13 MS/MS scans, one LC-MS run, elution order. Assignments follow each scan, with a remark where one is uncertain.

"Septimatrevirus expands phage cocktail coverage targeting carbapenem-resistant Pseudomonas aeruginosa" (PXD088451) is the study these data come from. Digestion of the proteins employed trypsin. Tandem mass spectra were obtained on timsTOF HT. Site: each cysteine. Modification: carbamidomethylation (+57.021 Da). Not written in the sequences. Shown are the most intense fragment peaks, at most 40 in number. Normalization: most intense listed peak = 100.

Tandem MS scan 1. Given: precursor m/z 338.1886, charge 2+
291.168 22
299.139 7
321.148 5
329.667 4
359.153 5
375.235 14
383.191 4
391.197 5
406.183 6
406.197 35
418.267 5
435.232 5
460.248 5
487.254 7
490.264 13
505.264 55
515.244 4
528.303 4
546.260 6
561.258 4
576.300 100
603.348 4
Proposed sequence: VAVDSGK
P(correct): 0.90
Residues the ladder does not order: S5-K7
Assigned peaks: y3+ at 291.168; y4+ at 406.197; y5-H2O+ at 487.254; y5+ at 505.264; y6+ at 576.300

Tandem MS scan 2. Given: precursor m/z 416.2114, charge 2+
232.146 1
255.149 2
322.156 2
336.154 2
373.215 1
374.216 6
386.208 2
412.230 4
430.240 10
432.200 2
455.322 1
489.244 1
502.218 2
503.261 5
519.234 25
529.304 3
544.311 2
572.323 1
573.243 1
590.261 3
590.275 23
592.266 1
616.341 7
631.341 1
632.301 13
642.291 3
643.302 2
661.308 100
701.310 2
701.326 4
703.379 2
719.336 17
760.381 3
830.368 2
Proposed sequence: AVAASCPR
P(correct): 0.95
Residues the ladder does not order: C6-R8
Assigned peaks: y2-NH3+ at 255.149; y6-H2O++ at 322.156; y3+ at 432.200; y4+ at 519.234; y5-NH3+ at 573.243; y5+ at 590.275; y6-H2O+ at 643.302; y6+ at 661.308; y7+ at 760.381

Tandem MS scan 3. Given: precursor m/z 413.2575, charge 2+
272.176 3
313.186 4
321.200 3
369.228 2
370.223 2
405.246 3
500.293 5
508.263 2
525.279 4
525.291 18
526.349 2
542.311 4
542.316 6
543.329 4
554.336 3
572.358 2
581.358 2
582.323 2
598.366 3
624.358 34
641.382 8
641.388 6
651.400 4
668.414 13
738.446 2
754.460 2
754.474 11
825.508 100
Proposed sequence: ALVNRPR
P(correct): 0.85
Residues the ladder does not order: N4-R5
Assigned peaks: y2+ at 272.176; y5++ at 321.200; y6-NH3++ at 369.228; internal VNR at 370.223; y4-NH3+ at 525.291; a5+ at 526.349; y4+ at 542.316; b5+ at 554.336; y5-NH3+ at 624.358; y5+ at 641.382; b6+ at 651.400; y6+ at 754.474; prec+ at 825.508

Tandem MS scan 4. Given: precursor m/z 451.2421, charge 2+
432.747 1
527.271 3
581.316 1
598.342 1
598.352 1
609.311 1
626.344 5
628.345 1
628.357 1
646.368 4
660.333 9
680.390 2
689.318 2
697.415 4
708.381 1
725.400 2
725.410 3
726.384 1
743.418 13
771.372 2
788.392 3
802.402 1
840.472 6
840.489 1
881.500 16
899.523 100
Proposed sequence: unassigned

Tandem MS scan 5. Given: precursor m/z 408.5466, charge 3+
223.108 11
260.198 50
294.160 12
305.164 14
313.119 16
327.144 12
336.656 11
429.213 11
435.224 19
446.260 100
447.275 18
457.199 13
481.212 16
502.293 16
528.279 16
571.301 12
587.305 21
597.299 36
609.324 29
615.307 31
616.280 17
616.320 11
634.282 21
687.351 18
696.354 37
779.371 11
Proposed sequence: unassigned

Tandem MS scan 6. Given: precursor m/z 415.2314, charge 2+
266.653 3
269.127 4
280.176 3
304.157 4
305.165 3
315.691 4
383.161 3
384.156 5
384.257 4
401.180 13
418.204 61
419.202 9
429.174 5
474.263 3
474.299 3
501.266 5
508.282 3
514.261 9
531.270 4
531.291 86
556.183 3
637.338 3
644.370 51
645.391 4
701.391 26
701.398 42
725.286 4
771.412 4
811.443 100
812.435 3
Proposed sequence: QGLLNER
P(correct): 0.95
Residues the ladder does not order: E6-R7
Assigned peaks: y2+ at 304.157; y3-NH3+ at 401.180; y3+ at 418.204; b5-H2O+ at 508.282; y4-NH3+ at 514.261; y4+ at 531.291; b6-H2O+ at 637.338; y5+ at 644.370; y6+ at 701.391

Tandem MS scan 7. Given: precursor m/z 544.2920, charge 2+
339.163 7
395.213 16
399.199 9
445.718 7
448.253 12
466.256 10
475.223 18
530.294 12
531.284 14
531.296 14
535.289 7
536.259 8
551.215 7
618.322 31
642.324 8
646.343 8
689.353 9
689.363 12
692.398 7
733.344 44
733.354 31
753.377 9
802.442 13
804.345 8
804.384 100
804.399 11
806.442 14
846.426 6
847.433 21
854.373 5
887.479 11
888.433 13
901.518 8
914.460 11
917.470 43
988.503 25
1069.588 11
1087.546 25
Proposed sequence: VALADSELNR
P(correct): 0.99
Residues the ladder does not order: E7-R10
Assigned peaks: y4+ at 531.284; prec-H2O++ at 535.289; y5+ at 618.322; y6+ at 733.344; y7+ at 804.384; y8+ at 917.470; y9+ at 988.503

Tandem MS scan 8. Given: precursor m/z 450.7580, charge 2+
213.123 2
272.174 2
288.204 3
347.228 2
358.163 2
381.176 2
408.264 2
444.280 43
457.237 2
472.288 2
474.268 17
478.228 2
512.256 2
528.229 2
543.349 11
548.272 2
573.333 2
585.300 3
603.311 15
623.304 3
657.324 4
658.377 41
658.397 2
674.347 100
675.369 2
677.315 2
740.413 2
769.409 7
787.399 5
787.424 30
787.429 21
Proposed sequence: IEDVPSIK
P(correct): 0.90
Residues the ladder does not order: S6-K8
Assigned peaks: y5++ at 272.174; y3+ at 347.228; b3+ at 358.163; y4+ at 444.280; b4+ at 457.237; y5+ at 543.349; b6-H2O+ at 623.304; y6+ at 658.377; y7-H2O+ at 769.409; y7+ at 787.424

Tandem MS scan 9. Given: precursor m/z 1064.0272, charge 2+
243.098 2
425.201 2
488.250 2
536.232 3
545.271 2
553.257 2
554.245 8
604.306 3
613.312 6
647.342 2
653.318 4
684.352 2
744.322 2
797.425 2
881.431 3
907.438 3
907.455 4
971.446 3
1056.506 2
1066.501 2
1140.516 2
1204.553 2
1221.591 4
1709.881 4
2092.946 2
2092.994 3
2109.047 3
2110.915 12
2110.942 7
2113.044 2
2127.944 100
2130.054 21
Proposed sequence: no confident match

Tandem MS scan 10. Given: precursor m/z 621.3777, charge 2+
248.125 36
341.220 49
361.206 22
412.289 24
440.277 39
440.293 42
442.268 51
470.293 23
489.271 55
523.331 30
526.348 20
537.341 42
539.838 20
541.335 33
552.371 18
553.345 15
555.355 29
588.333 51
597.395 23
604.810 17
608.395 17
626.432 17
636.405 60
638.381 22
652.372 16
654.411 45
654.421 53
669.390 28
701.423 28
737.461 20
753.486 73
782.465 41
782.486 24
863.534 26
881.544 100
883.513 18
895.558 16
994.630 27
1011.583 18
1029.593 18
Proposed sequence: no reliable match

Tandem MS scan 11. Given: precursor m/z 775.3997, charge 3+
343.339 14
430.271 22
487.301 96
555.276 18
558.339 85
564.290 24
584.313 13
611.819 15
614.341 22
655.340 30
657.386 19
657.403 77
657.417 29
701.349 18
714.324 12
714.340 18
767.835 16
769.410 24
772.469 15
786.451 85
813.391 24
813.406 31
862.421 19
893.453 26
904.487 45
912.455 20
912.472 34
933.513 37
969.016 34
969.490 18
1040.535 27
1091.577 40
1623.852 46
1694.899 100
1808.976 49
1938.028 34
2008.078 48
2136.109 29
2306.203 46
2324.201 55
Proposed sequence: STGAAELAAQLSEVLMHPETLR
P(correct): 0.55
Assigned peaks: b8+ at 701.349; prec-H2O+++ at 769.410; y16++ at 904.487; y17++ at 969.016; y14+ at 1623.852; y15+ at 1694.899; y18+ at 2008.078; y20+ at 2136.109; prec+ at 2324.201

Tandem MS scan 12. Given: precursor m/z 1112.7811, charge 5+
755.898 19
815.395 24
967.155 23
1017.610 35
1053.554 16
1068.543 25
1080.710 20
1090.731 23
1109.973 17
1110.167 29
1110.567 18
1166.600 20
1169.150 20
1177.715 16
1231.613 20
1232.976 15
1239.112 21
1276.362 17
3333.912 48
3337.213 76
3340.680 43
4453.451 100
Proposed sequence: no reliable match

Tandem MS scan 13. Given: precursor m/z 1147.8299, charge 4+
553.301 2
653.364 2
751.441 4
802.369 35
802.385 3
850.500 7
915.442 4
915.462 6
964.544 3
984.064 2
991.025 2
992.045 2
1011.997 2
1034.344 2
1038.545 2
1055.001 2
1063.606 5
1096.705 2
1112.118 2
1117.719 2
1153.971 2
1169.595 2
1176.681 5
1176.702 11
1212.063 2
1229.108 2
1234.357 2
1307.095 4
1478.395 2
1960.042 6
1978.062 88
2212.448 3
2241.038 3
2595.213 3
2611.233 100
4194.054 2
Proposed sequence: SLARNATASQSPTQTNGYERHQPDQTLLYQLVEQHYPAFK
P(correct): 0.45
Assigned peaks: y17-NH3++ at 1038.545; y16-H2O+ at 1960.042; y16+ at 1978.062; b24+ at 2611.233